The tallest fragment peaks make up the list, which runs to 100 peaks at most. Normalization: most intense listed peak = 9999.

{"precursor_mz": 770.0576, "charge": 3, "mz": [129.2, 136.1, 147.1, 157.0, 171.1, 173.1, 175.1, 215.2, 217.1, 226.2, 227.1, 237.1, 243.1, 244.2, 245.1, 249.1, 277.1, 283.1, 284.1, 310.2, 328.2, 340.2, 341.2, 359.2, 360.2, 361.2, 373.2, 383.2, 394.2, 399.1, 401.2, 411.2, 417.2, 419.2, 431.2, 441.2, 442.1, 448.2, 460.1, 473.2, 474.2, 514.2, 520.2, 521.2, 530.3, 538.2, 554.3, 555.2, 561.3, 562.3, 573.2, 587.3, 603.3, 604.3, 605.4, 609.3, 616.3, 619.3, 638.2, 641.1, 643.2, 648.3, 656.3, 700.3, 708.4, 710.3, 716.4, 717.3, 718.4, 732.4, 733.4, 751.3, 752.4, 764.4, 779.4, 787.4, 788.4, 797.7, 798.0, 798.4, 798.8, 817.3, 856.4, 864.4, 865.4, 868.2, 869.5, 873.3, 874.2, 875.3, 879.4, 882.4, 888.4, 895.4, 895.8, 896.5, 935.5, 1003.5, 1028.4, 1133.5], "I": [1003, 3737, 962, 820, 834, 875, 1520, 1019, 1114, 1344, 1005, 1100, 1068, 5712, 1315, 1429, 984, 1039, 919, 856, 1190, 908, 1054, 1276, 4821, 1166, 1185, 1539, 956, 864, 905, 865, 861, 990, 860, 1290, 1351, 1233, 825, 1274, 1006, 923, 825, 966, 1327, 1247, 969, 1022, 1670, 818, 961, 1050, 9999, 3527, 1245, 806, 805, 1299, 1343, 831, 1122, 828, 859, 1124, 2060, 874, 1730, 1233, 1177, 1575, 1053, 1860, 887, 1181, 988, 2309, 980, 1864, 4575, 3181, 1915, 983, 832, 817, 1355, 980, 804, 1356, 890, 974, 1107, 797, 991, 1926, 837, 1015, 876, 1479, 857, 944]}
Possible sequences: {"IDEQSLTIYIEDTAIPFDPK": "99%"}
Chemical formula: C105H162N22O36; Calculated mass: 2307.1522 Da; Mass error: -0.5 ppm; Explained intensity: 27%; Cleavages seen: 8 of 19; Measured neutral mass: 2307.151 Da; Stretches of unproven order: I1-S5, L6-E11, T13-A14, P16-F17
Explained peaks: Imm-Y at 136.1; y1 at 147.1; y2-H2O at 226.2; y2 at 244.2; b3-H2O at 340.2; y3-H2O or b3-NH3 at 341.2; y3 at 359.2; b5-H2O at 555.2; b5 at 573.2; y5 at 603.3; y5 13C at 604.3; y6 at 716.4; y7 or b7 at 787.4; b8-H2O at 882.4; y8 at 888.4; y9 at 1003.5

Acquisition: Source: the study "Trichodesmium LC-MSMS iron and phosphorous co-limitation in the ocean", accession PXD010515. The analysed material came from Trichodesmium erythraeum IMS101. The sample: strain: IMS101. Digest: trypsin. Mass spectrometer: Orbitrap Fusion. Fragment tolerance: 0.5 m/z.